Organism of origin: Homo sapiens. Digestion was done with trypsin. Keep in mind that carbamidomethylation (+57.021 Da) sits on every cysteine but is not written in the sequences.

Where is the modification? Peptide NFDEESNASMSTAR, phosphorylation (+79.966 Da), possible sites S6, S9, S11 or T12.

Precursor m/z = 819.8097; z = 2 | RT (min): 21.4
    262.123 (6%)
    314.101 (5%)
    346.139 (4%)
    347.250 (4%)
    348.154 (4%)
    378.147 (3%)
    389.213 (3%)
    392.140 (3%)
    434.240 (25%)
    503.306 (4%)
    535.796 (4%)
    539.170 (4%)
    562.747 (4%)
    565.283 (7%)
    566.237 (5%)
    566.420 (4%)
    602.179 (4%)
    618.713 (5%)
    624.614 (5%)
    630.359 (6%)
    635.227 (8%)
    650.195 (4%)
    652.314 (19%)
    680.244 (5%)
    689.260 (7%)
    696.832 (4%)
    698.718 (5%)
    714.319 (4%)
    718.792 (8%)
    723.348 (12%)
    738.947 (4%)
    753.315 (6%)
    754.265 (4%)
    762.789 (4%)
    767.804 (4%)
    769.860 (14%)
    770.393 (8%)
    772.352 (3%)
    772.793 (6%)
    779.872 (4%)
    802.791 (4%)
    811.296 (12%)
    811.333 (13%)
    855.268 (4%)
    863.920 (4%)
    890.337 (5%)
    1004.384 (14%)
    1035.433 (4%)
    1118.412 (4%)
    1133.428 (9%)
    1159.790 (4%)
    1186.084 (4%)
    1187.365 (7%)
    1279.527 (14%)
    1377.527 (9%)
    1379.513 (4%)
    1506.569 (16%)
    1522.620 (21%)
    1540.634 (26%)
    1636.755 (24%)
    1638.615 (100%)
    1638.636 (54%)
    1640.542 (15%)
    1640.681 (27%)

y6 at 652.314 and y7 at 723.348 can be matched with the modification on S6, but not with it on S9. Fits S6, not S11: y4 at 434.240, y6 at 652.314 and y7 at 723.348. The signal assigned to y4 at 434.240, y6 at 652.314 and y7 at 723.348 is compatible with S6 and not with T12. The site is S6, and the peptide is written NFDEES(+79.97)NASMSTAR.

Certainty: 99%
Assigned peaks: b2 = 262.123, y4 = 434.240, y5 = 565.283, b5 = 635.227, y6 = 652.314, y12-H2O 2+ = 680.244, y12 2+ = 689.260, y7 = 723.348, y13-NH3 2+ = 754.265, y13 2+ = 762.789, p-NH3 2+ = 811.296, y9 = 1004.384, y10-H3PO4 = 1035.433, y10 = 1133.428, b10-H2O = 1187.365, y12-H3PO4 = 1279.527, y12 = 1377.527, y13-H2O = 1506.569, p = 1638.615